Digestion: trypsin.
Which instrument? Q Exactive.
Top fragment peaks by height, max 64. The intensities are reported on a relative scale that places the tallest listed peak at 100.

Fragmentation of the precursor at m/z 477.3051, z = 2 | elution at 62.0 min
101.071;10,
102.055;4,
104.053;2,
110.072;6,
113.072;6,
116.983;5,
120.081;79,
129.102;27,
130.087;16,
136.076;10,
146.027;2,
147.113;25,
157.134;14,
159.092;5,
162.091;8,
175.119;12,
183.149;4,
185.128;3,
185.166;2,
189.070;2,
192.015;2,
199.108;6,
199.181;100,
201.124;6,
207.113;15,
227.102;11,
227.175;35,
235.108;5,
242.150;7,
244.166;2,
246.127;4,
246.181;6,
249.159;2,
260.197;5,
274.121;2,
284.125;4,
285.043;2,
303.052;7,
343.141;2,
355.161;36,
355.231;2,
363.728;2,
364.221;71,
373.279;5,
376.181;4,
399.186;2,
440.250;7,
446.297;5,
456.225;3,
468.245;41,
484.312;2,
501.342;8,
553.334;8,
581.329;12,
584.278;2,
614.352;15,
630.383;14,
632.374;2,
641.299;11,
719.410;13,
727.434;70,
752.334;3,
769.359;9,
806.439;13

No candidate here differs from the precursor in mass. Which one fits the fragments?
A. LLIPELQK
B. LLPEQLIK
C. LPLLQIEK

Answer: B
The b and y ion matches total 5 for A, 9 for B and 2 for C.

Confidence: secure, 98%
Fragment annotation:
101.07	Imm-Q
102.06	Imm-E
129.10	y1-H2O
130.09	y1-NH3
147.11	y1
199.11	internal-PE-CO
199.18	a2
227.10	internal-PE
227.18	b2
242.15	internal-QL
260.20	y2
355.16	internal-PEQ
355.23	internal-QLI
364.22	y6++
373.28	y3
468.25	internal-LPEQ
484.31	y4-NH3
501.34	y4
553.33	a5
581.33	b5
630.38	y5
727.43	y6